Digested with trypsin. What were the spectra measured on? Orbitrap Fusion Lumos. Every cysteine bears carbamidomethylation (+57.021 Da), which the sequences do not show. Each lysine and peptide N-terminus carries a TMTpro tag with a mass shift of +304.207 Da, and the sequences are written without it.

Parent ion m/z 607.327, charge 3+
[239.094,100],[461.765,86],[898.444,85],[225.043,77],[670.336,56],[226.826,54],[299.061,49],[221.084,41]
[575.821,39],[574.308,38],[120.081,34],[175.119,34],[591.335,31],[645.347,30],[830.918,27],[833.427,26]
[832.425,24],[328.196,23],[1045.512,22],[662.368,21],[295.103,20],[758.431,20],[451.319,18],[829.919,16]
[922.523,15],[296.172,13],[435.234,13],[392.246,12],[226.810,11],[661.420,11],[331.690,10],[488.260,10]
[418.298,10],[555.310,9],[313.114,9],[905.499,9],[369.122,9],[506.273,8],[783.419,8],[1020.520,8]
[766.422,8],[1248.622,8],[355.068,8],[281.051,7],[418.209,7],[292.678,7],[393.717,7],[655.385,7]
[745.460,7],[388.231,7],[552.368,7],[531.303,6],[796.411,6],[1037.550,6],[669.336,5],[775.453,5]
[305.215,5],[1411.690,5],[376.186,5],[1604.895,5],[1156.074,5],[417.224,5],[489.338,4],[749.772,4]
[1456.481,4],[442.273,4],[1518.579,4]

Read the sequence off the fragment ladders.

From precursor m/z 607.327 and charge 3+, the neutral mass comes to 1818.959 Da.

y series, C-terminal residue first, counted from water plus a proton (19.018):
y1 175.119: +156.101 = R
y(n) 591.335: +416.216 = unidentified residues
y(n) 662.368: +71.033 = A
y(n) 775.453: +113.085 = L/I
y(n) 922.523: +147.070 = F
y(n) 1037.550: +115.027 = D
What is left from the last y ion to MH+: 782.42 = unidentified residues

b ladder, starting at 1.007 for a proton, read from the N-terminus:
b1 392.246: +391.239 = S with the terminal +304.21
b2 555.310: +163.064 = Y
b3 670.336: +115.026 = D
b4 783.419: +113.083 = L/I
b5 898.444: +115.025 = D
b6 1045.512: +147.068 = F

Result: SYDLDFLA[416.216]R, incomplete where a mass is shown. L is written for L/I.

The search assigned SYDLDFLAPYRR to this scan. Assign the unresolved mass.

416.216: PYR, 416.217 by calculation
The peptide's calculated mass is 1818.959 Da.

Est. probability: 99%
Fragment annotation:
mz,ion
461.765,y7++
898.444,b5
670.336,b3
575.821,y9++
574.308,y4-NH3
120.081,imm. F
175.119,y1
591.335,y4
645.347,y5-NH3
1045.512,b6
662.368,y5
758.431,y6-NH3
922.523,y7
296.172,y4++
392.246,b1
331.690,y5++
488.260,internal APYR
555.310,b2
905.499,y7-NH3
783.419,b4
1020.520,y8-NH3
388.231,y6++
1037.550,y8
775.453,y6
305.215,whole tag
1411.690,y11-NH3
376.186,internal LDF
417.224,internal PYR